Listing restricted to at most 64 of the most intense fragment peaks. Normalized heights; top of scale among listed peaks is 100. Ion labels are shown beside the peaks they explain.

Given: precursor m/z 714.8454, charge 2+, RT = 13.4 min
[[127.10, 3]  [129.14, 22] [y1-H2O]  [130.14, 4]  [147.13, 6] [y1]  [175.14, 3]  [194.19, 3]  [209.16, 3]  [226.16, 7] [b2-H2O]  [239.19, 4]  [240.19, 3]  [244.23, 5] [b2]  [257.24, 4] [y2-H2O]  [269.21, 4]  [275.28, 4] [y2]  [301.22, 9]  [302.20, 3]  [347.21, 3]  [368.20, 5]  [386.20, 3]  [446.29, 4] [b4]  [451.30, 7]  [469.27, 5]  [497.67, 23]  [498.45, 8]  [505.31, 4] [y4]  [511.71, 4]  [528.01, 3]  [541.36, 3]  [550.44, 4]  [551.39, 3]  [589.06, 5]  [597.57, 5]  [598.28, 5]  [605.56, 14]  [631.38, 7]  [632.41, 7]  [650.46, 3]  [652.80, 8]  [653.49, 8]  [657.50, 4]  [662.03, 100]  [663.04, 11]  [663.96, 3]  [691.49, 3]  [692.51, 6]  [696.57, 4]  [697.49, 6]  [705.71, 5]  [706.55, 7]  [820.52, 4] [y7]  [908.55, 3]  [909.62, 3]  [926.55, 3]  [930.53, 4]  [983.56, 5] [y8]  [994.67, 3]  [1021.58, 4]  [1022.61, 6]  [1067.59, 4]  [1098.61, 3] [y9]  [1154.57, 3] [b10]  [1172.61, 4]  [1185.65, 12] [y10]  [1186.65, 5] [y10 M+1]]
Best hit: DKSDYSLDTEKK [0.99]
Chemical formula: C60H97N15O25
Mass error: -1.2 ppm
Bond coverage: 7 of 11
From protein: G domain-containing protein (A0A913XES7)
Position in protein: 326-337
Protein's organism: Exaiptasia diaphana
Measured neutral mass: 1427.676 Da
Residues the ladder does not order: D1-K2, S6-D8, T9-E10

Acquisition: The sample derives from Exaiptasia diaphana. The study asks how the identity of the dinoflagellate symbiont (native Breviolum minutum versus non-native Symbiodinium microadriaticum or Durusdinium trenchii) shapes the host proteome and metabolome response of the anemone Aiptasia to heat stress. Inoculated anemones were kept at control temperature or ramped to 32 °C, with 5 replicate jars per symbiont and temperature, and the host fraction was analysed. The sample: material: host tissue fraction (symbionts removed). Cleavage enzyme: trypsin. How were the spectra acquired? On Orbitrap Fusion Lumos, using HCD. Fragment masses are of low resolution, good to about 0.5 m/z.